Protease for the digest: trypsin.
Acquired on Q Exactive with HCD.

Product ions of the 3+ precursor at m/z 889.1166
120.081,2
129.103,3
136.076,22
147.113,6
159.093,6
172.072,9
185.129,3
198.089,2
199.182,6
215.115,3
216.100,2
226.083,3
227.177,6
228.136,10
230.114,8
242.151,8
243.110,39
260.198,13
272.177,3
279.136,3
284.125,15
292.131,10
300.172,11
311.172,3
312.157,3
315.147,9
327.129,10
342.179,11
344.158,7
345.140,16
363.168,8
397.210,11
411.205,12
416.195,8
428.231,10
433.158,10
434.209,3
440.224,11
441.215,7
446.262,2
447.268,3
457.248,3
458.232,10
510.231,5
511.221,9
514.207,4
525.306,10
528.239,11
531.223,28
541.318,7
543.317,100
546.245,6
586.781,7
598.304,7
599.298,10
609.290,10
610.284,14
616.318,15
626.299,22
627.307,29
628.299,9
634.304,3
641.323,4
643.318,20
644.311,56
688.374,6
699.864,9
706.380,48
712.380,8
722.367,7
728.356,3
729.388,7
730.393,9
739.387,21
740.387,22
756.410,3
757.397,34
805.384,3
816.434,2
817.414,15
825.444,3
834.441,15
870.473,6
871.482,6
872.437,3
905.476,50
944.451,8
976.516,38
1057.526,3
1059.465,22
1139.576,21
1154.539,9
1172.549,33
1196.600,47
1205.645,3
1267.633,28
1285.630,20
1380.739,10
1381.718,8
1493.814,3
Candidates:
1) NGAVDAVTTDDIILAGYAAQYPGELK, 99%
Modified residues: none
Elemental formula: C118H185N29O41
Calculated mass: 2664.3283 Da
Bonds covered: 20 of 25
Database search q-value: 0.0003
Neutral mass: 2664.328 Da
Stretches of unproven order: N1-G2, D5-A6, T9-D11, G23-E24
Annotated peaks: 147.113 = y1+, 260.198 = y2+, 446.262 = y4+, 543.317 = y5+, 706.380 = y6+, 834.441 = y7+, 905.476 = y8+, 976.516 = y9+, 1139.576 = y10+, 1196.600 = y11+, 1267.633 = y12+, 1493.814 = y14+, 172.072 = b2+, 243.110 = b3+, 342.179 = b4+, 528.239 = b6+, 627.307 = b7+, 728.356 = b8+, 1059.465 = b11+, 1172.549 = b12+, 1285.630 = b13+, 129.103 = y1-H2O+, 525.306 = y5-H2O+, 688.374 = y6-H2O+, 816.434 = y7-H2O+, 817.414 = y7-NH3+, 226.083 = b3-NH3+, 510.231 = b6-H2O+, 511.221 = b6-NH3+, 610.284 = b7-NH3+, 1154.539 = b12-H2O+, 215.115 = a3+, 185.129 = LA internal, 199.182 = II-CO internal, 227.177 = II internal, 228.136 = GAV internal, 242.151 = LAG internal, 284.125 = PGE internal, 292.131 = QY internal, 363.168 = AQY internal, 397.210 = PGEL internal, 433.158 = TTDD internal, 434.209 = YAAQ internal, 136.076 = immonium Y